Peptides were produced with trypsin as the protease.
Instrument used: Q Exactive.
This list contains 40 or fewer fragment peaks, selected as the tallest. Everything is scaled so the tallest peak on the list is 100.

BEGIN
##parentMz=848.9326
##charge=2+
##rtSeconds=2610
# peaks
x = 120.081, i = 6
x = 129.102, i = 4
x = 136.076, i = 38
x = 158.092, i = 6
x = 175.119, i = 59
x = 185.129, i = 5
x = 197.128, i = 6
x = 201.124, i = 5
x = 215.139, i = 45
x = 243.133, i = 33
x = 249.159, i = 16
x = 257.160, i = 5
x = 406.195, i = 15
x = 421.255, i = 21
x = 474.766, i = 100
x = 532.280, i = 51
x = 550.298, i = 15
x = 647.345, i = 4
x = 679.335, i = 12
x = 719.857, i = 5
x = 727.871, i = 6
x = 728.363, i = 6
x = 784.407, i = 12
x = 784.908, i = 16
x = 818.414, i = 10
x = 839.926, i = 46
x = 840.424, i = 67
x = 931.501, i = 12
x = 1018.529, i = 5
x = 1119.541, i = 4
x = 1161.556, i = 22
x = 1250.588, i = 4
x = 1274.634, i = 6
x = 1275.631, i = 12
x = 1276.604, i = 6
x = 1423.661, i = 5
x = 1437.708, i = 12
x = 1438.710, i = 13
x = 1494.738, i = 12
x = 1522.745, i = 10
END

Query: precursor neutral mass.
Subtract 1.00728 from the m/z and multiply the result by 2: 1695.851 Da.

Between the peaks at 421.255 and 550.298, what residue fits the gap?
For a gap of 129.043, the match is glutamate (E), with residue mass 129.043.

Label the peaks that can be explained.
120.081	immonium F
136.076	immonium Y
158.092	y1-NH3
175.119	y1
215.139	a2
243.133	b2
257.160	y2-NH3
406.195	b3
421.255	y3
474.766	y7²⁺
532.280	y8²⁺
550.298	y4
679.335	y5
727.871	y11²⁺
784.407	y12²⁺
784.908	y12²⁺ M+1
818.414	y6-NH3
839.926	precursor-H2O²⁺
840.424	precursor-NH3²⁺
931.501	y7-NH3
1018.529	b8
1161.556	y9-NH3
1274.634	y10-NH3
1276.604	b10
1423.661	b11
1437.708	y11-NH3
1438.710	y11-NH3 M+1
1494.738	a12
1522.745	b12

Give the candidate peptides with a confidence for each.
* EIYIDDLREEFVR, high, 99%

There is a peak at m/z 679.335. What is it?
The peak at m/z 679.335 is assigned to y5, which represents the last 5 residues (EEFVR), charge 1+.

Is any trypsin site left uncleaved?
1; cleavage was missed after R8.

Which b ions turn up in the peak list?
b2, b3, b8, b10, b11 and b12.